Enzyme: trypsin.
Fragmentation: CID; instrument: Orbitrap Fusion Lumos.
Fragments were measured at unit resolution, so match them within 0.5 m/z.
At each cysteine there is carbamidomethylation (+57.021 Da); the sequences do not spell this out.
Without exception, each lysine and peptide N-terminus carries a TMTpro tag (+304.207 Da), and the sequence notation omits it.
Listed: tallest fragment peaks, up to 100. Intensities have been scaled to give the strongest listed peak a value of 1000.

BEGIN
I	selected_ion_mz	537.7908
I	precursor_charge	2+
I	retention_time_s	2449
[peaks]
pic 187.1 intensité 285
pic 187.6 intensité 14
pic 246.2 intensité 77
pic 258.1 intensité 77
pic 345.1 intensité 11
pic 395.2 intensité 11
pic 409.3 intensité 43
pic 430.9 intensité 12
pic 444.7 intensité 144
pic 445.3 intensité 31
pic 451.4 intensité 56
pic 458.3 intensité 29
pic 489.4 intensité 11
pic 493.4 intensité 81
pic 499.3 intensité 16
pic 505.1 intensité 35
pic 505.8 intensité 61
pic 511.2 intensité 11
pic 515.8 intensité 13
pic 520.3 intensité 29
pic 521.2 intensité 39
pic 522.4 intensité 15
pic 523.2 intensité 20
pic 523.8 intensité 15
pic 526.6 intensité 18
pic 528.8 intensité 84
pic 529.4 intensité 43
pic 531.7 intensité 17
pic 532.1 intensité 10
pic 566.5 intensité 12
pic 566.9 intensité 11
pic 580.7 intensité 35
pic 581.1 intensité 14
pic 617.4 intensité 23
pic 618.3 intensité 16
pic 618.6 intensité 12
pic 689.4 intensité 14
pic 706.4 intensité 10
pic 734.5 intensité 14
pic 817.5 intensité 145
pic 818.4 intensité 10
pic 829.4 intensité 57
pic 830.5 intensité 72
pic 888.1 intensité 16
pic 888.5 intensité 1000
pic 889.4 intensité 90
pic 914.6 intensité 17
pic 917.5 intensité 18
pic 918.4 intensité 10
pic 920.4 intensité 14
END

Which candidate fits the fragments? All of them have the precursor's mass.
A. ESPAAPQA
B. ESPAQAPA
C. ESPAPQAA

B, i.e. ESPAQAPA.

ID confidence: confident
Fragment assignments: 187.1 -> y2, 258.1 -> y3, 493.4 -> a2, 521.2 -> b2, 528.8 -> p-H2O 2+, 817.5 -> b5, 818.4 -> b5 isotope, 888.5 -> b6, 889.4 -> b6 isotope